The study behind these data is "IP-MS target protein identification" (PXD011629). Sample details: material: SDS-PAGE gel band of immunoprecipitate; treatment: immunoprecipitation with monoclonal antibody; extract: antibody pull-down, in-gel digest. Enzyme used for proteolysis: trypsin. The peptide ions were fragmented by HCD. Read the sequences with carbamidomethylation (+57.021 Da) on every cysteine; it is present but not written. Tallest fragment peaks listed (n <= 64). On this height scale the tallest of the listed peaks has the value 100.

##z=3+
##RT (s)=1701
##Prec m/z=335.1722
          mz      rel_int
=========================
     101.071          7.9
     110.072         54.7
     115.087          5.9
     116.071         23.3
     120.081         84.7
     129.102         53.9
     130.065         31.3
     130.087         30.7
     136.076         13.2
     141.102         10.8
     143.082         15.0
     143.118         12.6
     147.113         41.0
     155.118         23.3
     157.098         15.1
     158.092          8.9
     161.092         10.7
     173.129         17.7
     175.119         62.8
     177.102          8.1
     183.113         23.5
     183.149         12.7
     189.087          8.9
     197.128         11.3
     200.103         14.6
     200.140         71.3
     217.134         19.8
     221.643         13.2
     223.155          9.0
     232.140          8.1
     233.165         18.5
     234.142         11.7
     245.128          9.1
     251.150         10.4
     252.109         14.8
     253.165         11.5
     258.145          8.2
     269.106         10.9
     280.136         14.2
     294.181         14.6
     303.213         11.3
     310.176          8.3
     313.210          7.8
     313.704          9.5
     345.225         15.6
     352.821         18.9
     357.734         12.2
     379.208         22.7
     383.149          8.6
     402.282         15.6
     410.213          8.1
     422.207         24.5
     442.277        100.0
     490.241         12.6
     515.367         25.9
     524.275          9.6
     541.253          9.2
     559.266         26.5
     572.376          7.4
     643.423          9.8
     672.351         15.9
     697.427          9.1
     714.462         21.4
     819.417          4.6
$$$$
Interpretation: SPFLHSGMK
Probability: 99%
Modifications: none | Molecular formula: C45H70N12O12S | Theoretical neutral mass: 1002.4957 Da | Explained intensity: 30% | Bond coverage: 5 of 8 | Species: Homo sapiens | Stretches of unproven order: S1-P2, S6-M8
Ions assigned: 110.072 is imm(H), 120.081 is imm(F), 129.102 is y1-H2O+, 130.087 is y1-NH3+, 147.113 is y1+, 157.098 is a2+, 280.136 is y5++, 410.213 is y7++, 422.207 is y4+, 541.253 is y5-H2O+, 559.266 is y5+, 672.351 is y6+, 819.417 is y7+
Likely interfering peptide: STVAQLVKR (3+, m/z 334.54): 175.119 is y1+, 189.087 is b2+, 303.213 is y2+, 402.282 is y3+, 515.367 is y4+, 643.423 is y5+, 714.462 is y6+